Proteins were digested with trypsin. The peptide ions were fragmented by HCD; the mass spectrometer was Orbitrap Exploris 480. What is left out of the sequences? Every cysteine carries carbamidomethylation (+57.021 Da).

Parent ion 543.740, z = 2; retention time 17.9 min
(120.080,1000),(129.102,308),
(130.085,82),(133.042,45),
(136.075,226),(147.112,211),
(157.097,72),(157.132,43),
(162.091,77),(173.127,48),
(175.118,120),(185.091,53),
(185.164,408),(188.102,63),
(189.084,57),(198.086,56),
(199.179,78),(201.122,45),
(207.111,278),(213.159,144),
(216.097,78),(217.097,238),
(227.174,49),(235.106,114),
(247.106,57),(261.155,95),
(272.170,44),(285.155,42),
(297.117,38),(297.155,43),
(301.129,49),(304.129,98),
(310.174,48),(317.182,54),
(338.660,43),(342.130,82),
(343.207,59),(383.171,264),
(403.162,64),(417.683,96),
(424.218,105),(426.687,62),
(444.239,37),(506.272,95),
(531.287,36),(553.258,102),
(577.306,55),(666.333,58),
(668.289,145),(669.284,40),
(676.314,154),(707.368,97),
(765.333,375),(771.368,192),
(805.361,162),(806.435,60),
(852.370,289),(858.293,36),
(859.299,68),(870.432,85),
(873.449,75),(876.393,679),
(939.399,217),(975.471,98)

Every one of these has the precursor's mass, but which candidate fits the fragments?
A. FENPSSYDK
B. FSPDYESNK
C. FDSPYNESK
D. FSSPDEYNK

Pick D, FSSPDEYNK. For the b and y ions, the match counts are 2 for A, 6 for B, 2 for C and 11 for D.

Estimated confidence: firm
Fragment ions:
120.080 imm F
129.102 y(1)-H2O
130.085 y(1)-NH3
136.075 imm Y
147.112 y(1)
157.097 int. SP-CO
185.091 int. SP
207.111 a(2)
217.097 b(2)-H2O
235.106 b(2)
261.155 y(2)
304.129 b(3)-H2O
342.130 int. PDE
383.171 y(6)++
417.683 y(7)-H2O++
424.218 y(3)
426.687 y(7)++
553.258 y(4)
668.289 y(5)
765.333 y(6)
852.370 y(7)
939.399 y(8)